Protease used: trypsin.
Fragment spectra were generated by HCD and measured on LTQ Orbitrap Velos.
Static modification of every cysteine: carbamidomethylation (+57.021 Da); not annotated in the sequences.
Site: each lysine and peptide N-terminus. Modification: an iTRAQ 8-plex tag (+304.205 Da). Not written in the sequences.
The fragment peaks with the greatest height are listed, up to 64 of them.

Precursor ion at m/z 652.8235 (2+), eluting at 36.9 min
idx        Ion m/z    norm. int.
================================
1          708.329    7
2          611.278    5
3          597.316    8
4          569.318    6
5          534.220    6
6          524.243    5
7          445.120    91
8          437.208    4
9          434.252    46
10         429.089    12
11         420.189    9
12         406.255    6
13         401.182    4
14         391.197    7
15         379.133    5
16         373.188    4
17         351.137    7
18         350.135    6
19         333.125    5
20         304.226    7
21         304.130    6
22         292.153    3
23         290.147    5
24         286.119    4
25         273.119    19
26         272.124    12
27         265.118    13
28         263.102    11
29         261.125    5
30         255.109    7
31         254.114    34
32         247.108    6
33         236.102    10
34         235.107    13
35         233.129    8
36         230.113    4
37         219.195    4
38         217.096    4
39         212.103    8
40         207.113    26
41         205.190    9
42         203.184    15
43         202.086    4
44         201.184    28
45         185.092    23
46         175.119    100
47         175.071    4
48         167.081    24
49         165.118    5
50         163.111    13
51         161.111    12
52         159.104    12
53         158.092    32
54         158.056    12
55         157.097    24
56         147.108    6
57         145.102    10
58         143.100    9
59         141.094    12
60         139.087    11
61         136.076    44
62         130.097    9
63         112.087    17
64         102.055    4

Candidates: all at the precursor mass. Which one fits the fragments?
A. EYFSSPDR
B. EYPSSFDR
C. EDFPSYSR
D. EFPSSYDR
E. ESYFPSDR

B, i.e. EYPSSFDR.

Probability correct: 99%
Fragment annotation: 102.06 = immonium E, 112.09 = immonium R-NH3, 136.08 = immonium Y, 158.09 = y_1-NH3+, 175.12 = y_1+, 254.11 = y_4-NH3++, 272.12 = PSS internal, 273.12 = y_2-NH3+, 290.15 = y_2+, 350.14 = SFD internal, 406.26 = a_1+, 420.19 = y_3-NH3+, 434.25 = b_1+, 437.21 = y_3+, 524.24 = y_4+, 534.22 = PSSFD internal, 569.32 = a_2+, 597.32 = b_2+, 611.28 = y_5+, 708.33 = y_6+